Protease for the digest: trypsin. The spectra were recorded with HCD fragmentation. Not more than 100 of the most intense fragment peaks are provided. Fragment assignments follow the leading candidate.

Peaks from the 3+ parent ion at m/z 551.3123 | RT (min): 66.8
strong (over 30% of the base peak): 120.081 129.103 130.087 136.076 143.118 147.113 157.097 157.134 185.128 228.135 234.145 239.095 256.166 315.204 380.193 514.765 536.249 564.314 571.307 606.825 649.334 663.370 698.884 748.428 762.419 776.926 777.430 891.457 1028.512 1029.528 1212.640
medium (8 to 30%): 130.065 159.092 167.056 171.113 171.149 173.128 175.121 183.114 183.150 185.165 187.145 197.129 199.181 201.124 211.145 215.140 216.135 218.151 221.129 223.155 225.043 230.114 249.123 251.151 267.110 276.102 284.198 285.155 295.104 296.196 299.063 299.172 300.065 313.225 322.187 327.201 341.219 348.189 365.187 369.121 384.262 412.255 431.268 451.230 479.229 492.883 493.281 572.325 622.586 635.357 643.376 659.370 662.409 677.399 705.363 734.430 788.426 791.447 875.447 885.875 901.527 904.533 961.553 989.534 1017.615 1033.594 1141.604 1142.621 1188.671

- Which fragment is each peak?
  129.103 [a2], 130.087 [y1-NH3], 143.118 [internal-VA-CO], 147.113 [y1], 157.097 [b2], 157.134 [internal-AI-CO], 171.113 [internal-VA], 185.128 [internal-AI], 216.135 [y2-H2O], 223.155 [internal-LH-CO], 228.135 [internal-GVA], 234.145 [y2], 251.151 [internal-LH], 256.166 [b3], 267.110 [internal-HE], 284.198 [internal-VAI], 285.155 [internal-IGN], 322.187 [internal-ALH], 327.201 [b4], 341.219 [internal-GVAI], 365.187 [y3], 380.193 [internal-LHE], 451.230 [internal-ALHE], 479.229 [y4], 493.281 [internal-LHEI], 514.765 [y9(2+)], 536.249 [y5], 571.307 [y10(2+)], 606.825 [y11(2+)], 649.334 [y6], 663.370 [y12(2+)], 698.884 [y13(2+)], 762.419 [y7], 776.926 [y15(2+)], 777.430 [y15(2+) M+1], 891.457 [y8], 1028.512 [y9], 1141.604 [y10], 1212.640 [y11]

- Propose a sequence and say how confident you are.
  VGVAIALHEIIGNMSK
Estimated confidence: 0.99

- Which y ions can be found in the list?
  y1, y2, y3, y4, y5, y6, y7, y8, y9, y10, y11, y12, y13 and y15.

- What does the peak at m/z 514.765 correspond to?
  m/z: 514.765 | Ion: y9(2+) | Description: the last 9 residues (HEIIGNMSK), charge 2+

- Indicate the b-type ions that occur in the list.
  b2, b3 and b4.